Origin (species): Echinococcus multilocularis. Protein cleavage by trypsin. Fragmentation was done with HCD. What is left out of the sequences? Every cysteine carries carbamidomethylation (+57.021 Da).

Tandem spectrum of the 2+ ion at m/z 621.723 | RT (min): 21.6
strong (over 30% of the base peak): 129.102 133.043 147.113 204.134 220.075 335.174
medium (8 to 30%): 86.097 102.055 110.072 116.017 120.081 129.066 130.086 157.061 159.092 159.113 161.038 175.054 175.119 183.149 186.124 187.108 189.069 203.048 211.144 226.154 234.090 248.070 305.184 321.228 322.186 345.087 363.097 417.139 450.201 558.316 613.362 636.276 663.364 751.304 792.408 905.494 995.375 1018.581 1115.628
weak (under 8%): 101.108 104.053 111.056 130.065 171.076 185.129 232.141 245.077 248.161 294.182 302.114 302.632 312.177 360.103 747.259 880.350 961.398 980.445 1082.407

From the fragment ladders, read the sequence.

The precursor m/z of 621.723 at charge 2+ translates to a neutral mass of 1241.431 Da.

y series, reading in from the C-terminus, initial value water plus a proton (19.018):
y1 147.113: +128.095 = K
y2 204.134: +57.021 = G
y3 335.174: +131.040 = M
y4 450.201: +115.027 = D
y5 636.276: +186.075 = W
y6 751.304: +115.028 = D
y7 880.350: +129.046 = E
y8 995.375: +115.025 = D
y9 1082.407: +87.032 = S
MH+ - last y ion: 160.03 = C(+57.02)

b series read N-terminus first; origin at a proton (1.007):
b2 248.070: +247.063 = possibly C(+57.02) + S (order not shown)
b3 363.097: +115.027 = D

For the matched peptide, CSDEDWDMGK, the calculated mass is 1241.433 Da.

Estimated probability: 99%
Interpreted peaks: K immonium at 101.11, E immonium at 102.06, M immonium at 104.05, y1-H2O+ at 129.10, y1-NH3+ at 130.09, a1+ at 133.04, y1+ at 147.11, W immonium at 159.09, y2-H2O+ at 186.12, y2-NH3+ at 187.11, y2+ at 204.13, a2+ at 220.08, b2+ at 248.07, y3+ at 335.17, b3-H2O+ at 345.09, int(DED) at 360.10, b3+ at 363.10, int(DWD) at 417.14, y4+ at 450.20, y5+ at 636.28, y6+ at 751.30, y7+ at 880.35, y8+ at 995.38, y9+ at 1082.41